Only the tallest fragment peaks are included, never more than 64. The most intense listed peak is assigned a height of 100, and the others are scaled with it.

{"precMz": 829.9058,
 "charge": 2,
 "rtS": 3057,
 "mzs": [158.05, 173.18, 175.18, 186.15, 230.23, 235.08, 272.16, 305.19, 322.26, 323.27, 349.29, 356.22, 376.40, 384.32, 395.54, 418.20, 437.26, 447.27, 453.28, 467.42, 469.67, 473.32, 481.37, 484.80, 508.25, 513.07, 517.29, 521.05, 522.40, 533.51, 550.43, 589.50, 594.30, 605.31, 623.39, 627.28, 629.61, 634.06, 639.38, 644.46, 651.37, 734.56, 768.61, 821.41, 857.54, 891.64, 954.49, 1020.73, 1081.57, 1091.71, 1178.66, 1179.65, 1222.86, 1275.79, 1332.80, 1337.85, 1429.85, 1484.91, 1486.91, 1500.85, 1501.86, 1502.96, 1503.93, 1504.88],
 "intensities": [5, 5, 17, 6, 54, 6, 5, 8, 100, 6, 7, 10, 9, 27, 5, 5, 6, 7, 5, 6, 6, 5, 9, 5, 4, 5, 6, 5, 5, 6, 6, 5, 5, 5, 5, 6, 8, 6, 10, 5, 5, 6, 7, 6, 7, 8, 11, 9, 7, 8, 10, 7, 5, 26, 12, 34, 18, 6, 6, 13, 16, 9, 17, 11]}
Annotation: 175.18 [y(1)], 322.26 [y(2)], 437.26 [y(3)], 639.38 [y(5)], 768.61 [y(6)], 1081.57 [y(9)], 1178.66 [y(10)], 1275.79 [y(11)], 1332.80 [y(12)], 384.32 [b(2)], 481.37 [b(3)], 891.64 [b(7)], 1020.73 [b(8)], 1091.71 [b(9)], 1222.86 [b(10)], 1337.85 [b(11)], 1484.91 [b(12)], 305.19 [y(2)-17], 356.22 [a(2)], 734.56 [a(6)], 1179.65 [y(10) 13C]
What it could be:
* [+229.1629]-PGPPPSEEAMDFR (0.99)
Elemental formula: C70[13C]4H112N17[15N]O23S; Calculated mass: 1657.7973 Da; Error: -0.2 ppm; Intensity explained: 49%; Bonds covered: 10 of 12; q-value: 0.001; Protein match: Symplekin (SYMPK, Q92797); Residues: 1180-1192; Species: Homo sapiens; Neutral mass: 1657.797 Da; Stretches of unproven order: P5-E7

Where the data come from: Source species: Homo sapiens. For digestion, trypsin was used. Spectra were acquired by HCD fragmentation; the instrument was Orbitrap Fusion. Low-resolution MS/MS; allow 0.5 m/z on fragment masses.